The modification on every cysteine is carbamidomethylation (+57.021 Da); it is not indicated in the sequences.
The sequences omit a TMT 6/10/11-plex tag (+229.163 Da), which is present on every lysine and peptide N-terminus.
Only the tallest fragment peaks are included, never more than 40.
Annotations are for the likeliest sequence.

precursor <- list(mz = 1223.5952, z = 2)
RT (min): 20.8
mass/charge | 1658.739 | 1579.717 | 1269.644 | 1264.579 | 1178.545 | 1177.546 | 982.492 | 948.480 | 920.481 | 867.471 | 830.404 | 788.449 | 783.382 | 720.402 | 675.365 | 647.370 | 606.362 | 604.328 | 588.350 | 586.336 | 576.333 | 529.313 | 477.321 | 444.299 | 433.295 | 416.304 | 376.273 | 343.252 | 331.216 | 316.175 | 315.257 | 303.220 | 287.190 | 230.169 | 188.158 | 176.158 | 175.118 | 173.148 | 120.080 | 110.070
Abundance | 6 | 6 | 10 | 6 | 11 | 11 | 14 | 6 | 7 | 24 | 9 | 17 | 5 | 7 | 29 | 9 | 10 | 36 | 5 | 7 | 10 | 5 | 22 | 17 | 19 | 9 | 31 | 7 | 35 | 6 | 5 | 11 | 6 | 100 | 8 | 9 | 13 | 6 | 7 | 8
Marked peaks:
376.273  y1 +K
477.321  y2 +T
606.362  y3 +E
720.402  y4 +N
867.471  y5 +F
982.492  y6 +D
1269.644  y9 +SSL
1658.739  y12 +CND
331.216  b1 +T
444.299  b2 +I
604.328  b3 +C
675.365  b4 +A
788.449  b5 +L
948.480  b6 +C
1177.546  b8 +ND
1264.579  b9 +S
1579.717  b12 +SLD
588.350  y3-H2O
303.220  a1
416.304  a2
576.333  a3
647.370  a4
920.481  a6
120.080  imm. F
230.169  intact tag
1178.545  b8 13C
Proposed peptides:
1. TICALCNDSSLDFNETK (prob. 99%)
Mods: only the fixed ones; Molecular formula: C97[13C]8H170N24[15N]2O36S2; Calculated mass: 2445.1922 Da; Error: -6.7 ppm; Matched intensity: 80%; Backbone bonds with an ion: 14 of 16; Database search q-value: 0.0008; Observed mass: 2445.176 Da; Termini: one end was not made by the enzyme

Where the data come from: Protease for the digest: trypsin. Precursor fragmentation: HCD.